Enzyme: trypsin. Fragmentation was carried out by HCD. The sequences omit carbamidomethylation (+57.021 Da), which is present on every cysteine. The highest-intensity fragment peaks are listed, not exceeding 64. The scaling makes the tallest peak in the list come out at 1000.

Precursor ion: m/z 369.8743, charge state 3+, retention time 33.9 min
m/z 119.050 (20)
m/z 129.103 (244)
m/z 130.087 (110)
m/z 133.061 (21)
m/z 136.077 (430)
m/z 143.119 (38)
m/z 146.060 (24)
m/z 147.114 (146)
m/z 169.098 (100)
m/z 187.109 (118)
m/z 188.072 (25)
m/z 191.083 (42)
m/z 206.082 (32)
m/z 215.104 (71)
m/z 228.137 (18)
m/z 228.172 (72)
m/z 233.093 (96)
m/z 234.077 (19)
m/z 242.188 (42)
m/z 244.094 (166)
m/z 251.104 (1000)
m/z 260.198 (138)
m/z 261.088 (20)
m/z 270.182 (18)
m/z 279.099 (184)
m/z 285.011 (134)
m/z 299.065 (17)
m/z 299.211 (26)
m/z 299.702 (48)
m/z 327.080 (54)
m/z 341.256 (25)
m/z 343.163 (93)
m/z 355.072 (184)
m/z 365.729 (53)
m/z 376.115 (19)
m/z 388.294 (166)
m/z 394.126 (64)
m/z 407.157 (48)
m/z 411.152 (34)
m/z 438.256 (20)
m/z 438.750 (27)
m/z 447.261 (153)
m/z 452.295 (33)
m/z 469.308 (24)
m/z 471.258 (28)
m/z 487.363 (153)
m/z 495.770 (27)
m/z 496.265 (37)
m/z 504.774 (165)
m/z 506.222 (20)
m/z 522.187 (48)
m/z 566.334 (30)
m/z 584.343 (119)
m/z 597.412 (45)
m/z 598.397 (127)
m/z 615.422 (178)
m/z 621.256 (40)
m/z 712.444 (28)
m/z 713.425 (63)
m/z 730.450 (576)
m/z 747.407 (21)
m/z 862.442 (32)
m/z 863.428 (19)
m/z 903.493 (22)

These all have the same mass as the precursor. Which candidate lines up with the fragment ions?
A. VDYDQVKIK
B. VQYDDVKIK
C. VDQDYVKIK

Select A (VDYDQVKIK). Number of matched b and y ions: 11 for A, 8 for B and 9 for C.

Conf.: almost certain
Matched peaks: 147.114 y1 +K; 260.198 y2 +I; 388.294 y3 +K; 487.363 y4 +V; 615.422 y5 +Q; 730.450 y6 +D; 365.729 y6++; 447.261 y7++ +Y; 504.774 y8++ +D; 215.104 b2 +VD; 621.256 b5 +YDQ; 129.103 y1-H2O; 130.087 y1-NH3; 242.188 y2-H2O; 598.397 y5-NH3; 299.702 y5-NH3++; 712.444 y6-H2O; 713.425 y6-NH3; 438.256 y7-H2O++; 438.750 y7-NH3++; 495.770 y8-H2O++; 496.265 y8-NH3++; 187.109 a2; 228.137 internal-QV; 228.172 internal-VK; 244.094 internal-DQ; 251.104 internal-DY-CO; 279.099 internal-DY; 341.256 internal-VKI; 343.163 internal-DQV; 394.126 internal-DYD; 407.157 internal-YDQ; 471.258 internal-DQVK; 522.187 internal-DYDQ; 136.077 imm. Y